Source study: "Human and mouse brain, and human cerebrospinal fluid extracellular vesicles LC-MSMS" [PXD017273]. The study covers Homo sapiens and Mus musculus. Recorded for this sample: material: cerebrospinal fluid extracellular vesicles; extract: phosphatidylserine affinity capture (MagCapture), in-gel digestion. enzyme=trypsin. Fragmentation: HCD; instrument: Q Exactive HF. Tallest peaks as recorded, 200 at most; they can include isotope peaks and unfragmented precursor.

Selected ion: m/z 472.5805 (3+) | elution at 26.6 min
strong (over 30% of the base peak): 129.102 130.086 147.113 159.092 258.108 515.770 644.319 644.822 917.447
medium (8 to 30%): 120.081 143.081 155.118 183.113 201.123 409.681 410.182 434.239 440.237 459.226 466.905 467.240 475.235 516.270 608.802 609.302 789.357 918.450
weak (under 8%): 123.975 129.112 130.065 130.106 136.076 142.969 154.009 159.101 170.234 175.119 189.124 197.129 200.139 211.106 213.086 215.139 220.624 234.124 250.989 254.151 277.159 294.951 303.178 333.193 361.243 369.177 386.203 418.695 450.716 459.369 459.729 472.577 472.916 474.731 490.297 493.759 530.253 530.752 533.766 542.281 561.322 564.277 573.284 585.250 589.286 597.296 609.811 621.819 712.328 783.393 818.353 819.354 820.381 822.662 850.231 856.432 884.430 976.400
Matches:
- KAADLPDRDTWK [99%]
Molecular formula: C62H98N18O20
Calculated mass: 1414.7205 Da
Mass error: -0.6 ppm
Intensity explained: 69%
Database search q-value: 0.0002
Taxon: Homo sapiens
Neutral mass: 1414.720 Da
Order taken from the database: P6-D9
Peaks accounted for: 147.113 -> y(1) +K, 333.193 -> y(2) +W, 434.239 -> y(3) +T, 917.447 -> y(7), 459.226 -> y(7)++, 515.770 -> y(8)++ +L, 573.284 -> y(9)++ +D, 608.802 -> y(10)++ +A, 644.319 -> y(11)++ +A, 200.139 -> b(2) +KA, 386.203 -> b(4) +AD, 542.281 -> b(10)++, 129.102 -> y(1)-H2O, 130.086 -> y(1)-NH3, 450.716 -> y(7)-NH3++, 564.277 -> y(9)-H2O++, 183.113 -> b(2)-NH3, 254.151 -> b(3)-NH3, 369.177 -> b(4)-NH3, 533.766 -> b(10)-NH3++, 466.905 -> parent-NH3+++, 472.577 -> parent+++, 143.081 -> internal AA, 213.086 -> internal PD, 258.108 -> internal AAD, 129.112 -> R immonium, 159.092 -> W immonium, 459.729 -> y(7)++ iso1, 467.240 -> parent-NH3+++ iso1, 472.916 -> parent+++ iso1, 516.270 -> y(8)++ iso1, 609.302 -> y(10)++ iso1, 644.822 -> y(11)++ iso1, 918.450 -> y(7) iso1